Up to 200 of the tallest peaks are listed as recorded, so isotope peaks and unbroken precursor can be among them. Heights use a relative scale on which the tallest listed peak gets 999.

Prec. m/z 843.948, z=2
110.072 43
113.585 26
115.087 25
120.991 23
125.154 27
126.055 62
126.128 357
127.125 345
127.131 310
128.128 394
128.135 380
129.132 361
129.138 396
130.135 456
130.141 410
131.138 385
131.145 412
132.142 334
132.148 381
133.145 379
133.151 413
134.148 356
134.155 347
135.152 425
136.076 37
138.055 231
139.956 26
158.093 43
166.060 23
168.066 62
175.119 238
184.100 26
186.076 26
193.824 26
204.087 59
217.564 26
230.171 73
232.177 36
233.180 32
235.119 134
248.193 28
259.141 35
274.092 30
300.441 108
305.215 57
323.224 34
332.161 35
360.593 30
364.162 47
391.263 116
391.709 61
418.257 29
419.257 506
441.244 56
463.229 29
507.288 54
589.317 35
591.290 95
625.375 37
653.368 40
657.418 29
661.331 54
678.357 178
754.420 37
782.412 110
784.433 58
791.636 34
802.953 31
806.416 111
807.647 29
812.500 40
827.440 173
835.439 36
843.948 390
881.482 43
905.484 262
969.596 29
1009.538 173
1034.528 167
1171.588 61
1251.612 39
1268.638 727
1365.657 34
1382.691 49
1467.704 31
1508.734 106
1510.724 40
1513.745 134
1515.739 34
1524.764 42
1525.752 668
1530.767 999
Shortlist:
1) [+304.2071]-NPHEVQPAYATR 99%
Modified residues: a TMTpro tag on the N-terminus; Molecular formula: C68[13C]7H116N20[15N]2O22; Theoretical neutral mass: 1685.8810 Da; Intensity explained: 74%; Protein match: Egl nine homolog 1 (EGLN1, Q9GZT9); Position in protein: 372-383; Taxon: Homo sapiens
Marked peaks: imm H = 110.072 | reporter = 126.128 | reporter = 127.125 | reporter = 127.131 | reporter = 128.128 | reporter = 128.135 | reporter = 129.132 | reporter = 129.138 | reporter = 130.135 | reporter = 130.141 | reporter = 131.138 | reporter = 131.145 | reporter = 132.142 | reporter = 132.148 | reporter = 133.145 | reporter = 133.151 | reporter = 134.148 | reporter = 134.155 | reporter = 135.152 | imm Y = 136.076 | y1-NH3 = 158.093 | y1 = 175.119 | PH internal = 235.119 | y2-NH3 = 259.141 | cleaved tag = 305.215 | PAY internal = 332.161 | PHE internal = 364.162 | a1 = 391.263 | b1 = 419.257 | PHEV internal = 463.229 | b8++ = 589.317 | PHEVQ internal = 591.290 | a3 = 625.375 | b3 = 653.368 | y6-NH3 = 661.331 | y6 = 678.357 | a4 = 754.420 | b4 = 782.412 | y7 = 806.416 | prec-NH3++ = 835.439 | prec++ = 843.948 | b5 = 881.482 | y8 = 905.484 | b6 = 1009.538 | y9 = 1034.528 | y10 = 1171.588 | y11-NH3 = 1251.612 | y11 = 1268.638

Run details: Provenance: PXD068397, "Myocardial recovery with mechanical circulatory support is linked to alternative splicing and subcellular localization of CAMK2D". Source organism: Homo sapiens. The digesting enzyme was trypsin. The peptides were measured on Q Exactive HF-X. Where isotope peaks gave a fragment's charge, it was converted to its singly charged m/z.